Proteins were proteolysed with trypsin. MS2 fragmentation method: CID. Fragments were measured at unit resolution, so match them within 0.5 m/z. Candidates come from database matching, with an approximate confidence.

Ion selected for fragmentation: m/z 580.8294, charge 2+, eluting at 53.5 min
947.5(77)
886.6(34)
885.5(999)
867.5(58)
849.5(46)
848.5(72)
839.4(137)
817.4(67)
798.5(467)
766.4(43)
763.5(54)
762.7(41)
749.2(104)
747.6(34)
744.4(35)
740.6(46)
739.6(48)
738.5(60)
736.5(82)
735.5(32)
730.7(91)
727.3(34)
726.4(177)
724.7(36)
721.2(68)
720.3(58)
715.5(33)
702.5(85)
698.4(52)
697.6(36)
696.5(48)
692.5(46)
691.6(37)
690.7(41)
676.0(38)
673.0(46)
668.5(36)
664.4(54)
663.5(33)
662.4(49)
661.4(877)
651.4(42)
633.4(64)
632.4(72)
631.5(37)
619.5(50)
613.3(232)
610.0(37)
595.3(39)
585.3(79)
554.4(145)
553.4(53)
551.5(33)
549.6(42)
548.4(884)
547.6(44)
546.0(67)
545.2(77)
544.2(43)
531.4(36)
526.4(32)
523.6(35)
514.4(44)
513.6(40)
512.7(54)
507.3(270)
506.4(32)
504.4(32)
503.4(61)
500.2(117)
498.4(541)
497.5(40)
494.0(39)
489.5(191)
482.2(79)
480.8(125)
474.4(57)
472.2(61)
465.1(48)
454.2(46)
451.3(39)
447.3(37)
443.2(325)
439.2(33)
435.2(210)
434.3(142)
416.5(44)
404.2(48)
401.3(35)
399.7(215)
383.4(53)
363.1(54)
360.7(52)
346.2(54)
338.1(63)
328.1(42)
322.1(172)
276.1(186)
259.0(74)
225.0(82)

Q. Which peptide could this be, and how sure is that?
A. FQSHIIIRF (near certain, 99%)

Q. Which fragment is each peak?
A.
mz,ion
259.0,b2-NH3
276.1,b2
322.1,y2
346.2,b3-NH3
363.1,b3
399.7,y6++
434.3,y7-H2O++
435.2,y3
443.2,y7++
482.2,b4-H2O
498.4,b8++ or y8-H2O++
500.2,b4
507.3,y8++
548.4,y4
549.6,y4 13C
595.3,b5-H2O
613.3,b5
661.4,y5
662.4,y5 13C
726.4,b6
727.3,b6 13C
798.5,y6
839.4,b7
867.5,y7-H2O
885.5,y7
886.6,y7 13C